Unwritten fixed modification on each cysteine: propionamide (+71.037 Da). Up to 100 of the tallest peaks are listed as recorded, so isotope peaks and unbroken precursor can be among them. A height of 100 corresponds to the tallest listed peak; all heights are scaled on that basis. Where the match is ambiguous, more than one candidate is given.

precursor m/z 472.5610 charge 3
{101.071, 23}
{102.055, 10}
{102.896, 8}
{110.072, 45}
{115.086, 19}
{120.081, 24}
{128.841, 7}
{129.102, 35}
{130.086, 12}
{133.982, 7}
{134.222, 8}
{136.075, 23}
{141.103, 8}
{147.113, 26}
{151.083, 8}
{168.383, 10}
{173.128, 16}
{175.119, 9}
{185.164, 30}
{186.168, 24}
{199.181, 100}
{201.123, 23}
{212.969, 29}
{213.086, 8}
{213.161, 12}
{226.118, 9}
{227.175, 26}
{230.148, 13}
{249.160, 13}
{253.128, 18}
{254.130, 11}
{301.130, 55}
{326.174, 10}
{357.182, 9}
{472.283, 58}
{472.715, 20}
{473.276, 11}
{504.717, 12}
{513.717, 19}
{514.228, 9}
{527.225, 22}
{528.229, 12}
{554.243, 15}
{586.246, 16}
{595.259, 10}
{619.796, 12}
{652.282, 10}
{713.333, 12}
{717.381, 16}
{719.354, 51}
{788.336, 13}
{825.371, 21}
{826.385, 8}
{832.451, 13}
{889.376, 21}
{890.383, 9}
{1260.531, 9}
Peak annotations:
  102.055 E immonium
  110.072 H immonium
  120.081 F immonium
  129.102 y1-H2O
  130.086 y1-NH3
  136.075 Y immonium
  147.113 y1
  199.181 a2
  227.175 b2
  504.717 y8-H2O 2+
  513.717 y8 2+
  586.246 y9-H2O 2+
  595.259 y9 2+
  788.336 y6
  889.376 y7
  890.383 y7 M+1
Possible peptides:
1) IIYHTSFEM[Oxidation]MK (confidence 60%)
2) IIYHTSFEMM[Oxidation]K (confidence 40%)

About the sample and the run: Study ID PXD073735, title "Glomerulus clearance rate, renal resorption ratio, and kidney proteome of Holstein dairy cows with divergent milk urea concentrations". Organism of origin: Bos taurus. Conditions of this sample: strain: German Holstein; material: kidney cortex and medulla; medium: total mixed ration, 15% crude protein. The protease used was trypsin. Measurements were performed with Q Exactive HF as the instrument.